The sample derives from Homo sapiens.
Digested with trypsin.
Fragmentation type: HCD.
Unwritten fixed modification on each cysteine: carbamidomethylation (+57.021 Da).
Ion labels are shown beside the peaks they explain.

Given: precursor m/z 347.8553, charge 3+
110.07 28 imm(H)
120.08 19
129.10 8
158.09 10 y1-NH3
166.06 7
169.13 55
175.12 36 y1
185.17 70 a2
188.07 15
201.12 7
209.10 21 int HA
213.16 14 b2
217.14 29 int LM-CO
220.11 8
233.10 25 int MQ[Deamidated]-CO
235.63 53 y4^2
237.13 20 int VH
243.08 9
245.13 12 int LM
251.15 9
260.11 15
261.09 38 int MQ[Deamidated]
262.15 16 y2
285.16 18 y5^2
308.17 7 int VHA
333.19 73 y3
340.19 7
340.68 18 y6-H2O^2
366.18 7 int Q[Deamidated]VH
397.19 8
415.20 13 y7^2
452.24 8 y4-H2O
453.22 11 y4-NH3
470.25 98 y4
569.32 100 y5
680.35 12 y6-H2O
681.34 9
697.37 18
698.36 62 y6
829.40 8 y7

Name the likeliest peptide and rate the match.
VLMQ[Deamidated]VHASR (very strong)